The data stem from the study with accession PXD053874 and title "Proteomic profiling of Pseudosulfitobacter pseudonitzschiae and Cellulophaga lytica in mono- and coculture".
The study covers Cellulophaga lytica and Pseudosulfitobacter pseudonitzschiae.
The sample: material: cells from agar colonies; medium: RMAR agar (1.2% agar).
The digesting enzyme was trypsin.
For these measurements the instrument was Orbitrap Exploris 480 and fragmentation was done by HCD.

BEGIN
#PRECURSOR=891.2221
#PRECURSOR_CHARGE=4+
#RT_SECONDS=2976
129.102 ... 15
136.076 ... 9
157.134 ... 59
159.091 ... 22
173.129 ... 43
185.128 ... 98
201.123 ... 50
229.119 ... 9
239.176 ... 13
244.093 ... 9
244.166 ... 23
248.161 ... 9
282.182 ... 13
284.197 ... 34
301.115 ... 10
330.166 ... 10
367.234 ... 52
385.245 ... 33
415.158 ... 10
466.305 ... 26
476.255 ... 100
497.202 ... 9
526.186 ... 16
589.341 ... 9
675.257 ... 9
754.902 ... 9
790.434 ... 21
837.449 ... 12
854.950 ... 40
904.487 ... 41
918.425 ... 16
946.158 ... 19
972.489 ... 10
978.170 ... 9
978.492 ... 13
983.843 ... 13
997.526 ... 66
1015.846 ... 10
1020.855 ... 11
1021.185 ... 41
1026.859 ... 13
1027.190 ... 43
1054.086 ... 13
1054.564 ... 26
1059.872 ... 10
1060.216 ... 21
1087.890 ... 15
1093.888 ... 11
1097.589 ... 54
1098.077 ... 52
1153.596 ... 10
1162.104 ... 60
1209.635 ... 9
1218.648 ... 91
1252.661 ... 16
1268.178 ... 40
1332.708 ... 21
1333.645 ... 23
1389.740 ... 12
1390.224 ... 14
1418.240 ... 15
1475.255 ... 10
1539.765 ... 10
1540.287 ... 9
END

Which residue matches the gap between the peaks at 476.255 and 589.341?
The two peaks differ by 113.086; this matches leucine or isoleucine (L/I), residue mass 113.084.

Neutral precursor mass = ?
3560.859 Da = 4 × (m/z − 1.00728).

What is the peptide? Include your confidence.
1. ALVTVENGNEVLESLWVEAQKGETKFTIPMTK, 99%

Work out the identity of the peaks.
y4 = 476.255; b2 = 185.128; y21²⁺ = 1218.648; y17²⁺ = 997.526; y20²⁺ = 1162.104; a2 = 157.134; y19²⁺ = 1097.589; b4-H2O = 367.234; internal VT = 201.123; internal VT-CO = 173.129; y27³⁺ M+1 = 1027.190; y16²⁺ = 904.487; y22²⁺ = 1268.178; y15²⁺ = 854.950; b3 = 284.197; b4 = 385.245; b5-H2O = 466.305; Imm-W = 159.091; y23²⁺ = 1332.708; y14²⁺ = 790.434; y11 = 1252.661; y25²⁺ = 1418.240; y1-H2O = 129.102; y27³⁺ = 1026.859; y18²⁺ = 1054.086; y26³⁺ = 983.843; y7 = 837.449; y24²⁺ = 1389.740; internal ENGN = 415.158; y20-NH3²⁺ = 1153.596; internal TVE = 330.166; y27²⁺ = 1539.765; y26²⁺ = 1475.255; y28³⁺ = 1059.872; internal ENG = 301.115; y5 = 589.341; internal EN = 244.093; y2 = 248.161; y21-H2O²⁺ = 1209.635; y13²⁺ = 754.902; internal VE = 229.119

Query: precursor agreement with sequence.
The mass error is +4.4 ppm, as the calculated m/z is 891.2182.

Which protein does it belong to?
Alpha-2-macroglobulin domain protein (Celly_1124, F0RFK4, Cellulophaga lytica), residues 1003 to 1034.

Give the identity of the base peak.
The peak at m/z 476.255 is assigned to y4, which represents the last 4 residues (PMTK), charge 1+.

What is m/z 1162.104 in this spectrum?
m/z 1162.104: y20²⁺, the last 20 residues (ESLWVEAQKGETKFTIPMTK), charge 2+.